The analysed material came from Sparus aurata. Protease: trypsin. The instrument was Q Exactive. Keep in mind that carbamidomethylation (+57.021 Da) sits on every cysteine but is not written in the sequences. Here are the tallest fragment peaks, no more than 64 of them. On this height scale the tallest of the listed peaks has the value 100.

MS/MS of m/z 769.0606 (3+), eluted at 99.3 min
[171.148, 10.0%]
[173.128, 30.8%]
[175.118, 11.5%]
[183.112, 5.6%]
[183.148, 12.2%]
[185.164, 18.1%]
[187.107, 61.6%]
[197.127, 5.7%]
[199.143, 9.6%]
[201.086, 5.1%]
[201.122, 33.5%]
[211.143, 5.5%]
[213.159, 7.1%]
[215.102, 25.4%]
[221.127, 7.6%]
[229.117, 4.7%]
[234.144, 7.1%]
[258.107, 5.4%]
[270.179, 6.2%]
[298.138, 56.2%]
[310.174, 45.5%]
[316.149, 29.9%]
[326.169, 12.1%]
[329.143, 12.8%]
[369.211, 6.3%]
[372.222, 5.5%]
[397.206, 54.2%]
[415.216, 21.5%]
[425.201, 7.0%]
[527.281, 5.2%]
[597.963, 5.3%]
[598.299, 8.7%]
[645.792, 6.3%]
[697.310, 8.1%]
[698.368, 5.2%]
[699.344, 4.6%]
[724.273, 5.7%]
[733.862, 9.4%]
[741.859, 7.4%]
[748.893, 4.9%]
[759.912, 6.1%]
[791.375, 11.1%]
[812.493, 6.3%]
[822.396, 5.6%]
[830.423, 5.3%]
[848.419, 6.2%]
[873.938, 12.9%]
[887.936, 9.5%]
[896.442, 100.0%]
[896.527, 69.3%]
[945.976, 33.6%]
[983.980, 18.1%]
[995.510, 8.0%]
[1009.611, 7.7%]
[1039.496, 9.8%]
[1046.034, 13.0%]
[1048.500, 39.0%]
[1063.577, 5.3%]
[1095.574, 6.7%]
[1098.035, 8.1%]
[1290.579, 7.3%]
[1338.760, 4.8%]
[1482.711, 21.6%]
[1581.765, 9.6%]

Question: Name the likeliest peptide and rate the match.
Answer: DVTVVPIDIADRSQVSNADYK
Est. probability: 0.99
Other candidates: -

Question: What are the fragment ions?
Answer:
mz,ion
310.174,y2
425.201,y3
697.310,y6
733.862,y13^2
791.375,y14^2
896.442,y16^2
945.976,y17^2
995.510,y18^2
1046.034,y19^2
1095.574,y20^2
215.102,b2
316.149,b3
415.216,b4
887.936,y16-NH3^2
298.138,b3-H2O
397.206,b4-H2O
187.107,a2
173.128,internal VT-CO
183.112,internal VT-H2O
183.148,internal PI-CO
197.127,internal VP
201.122,internal VT
211.143,internal PI
229.117,internal ID
326.169,internal PID
Looks chimeric with: VVAEQIPQLVQGVR (2+), giving y1 175.118, b2 199.143, b3 270.179, b5 527.281, y8 896.527, y9 1009.611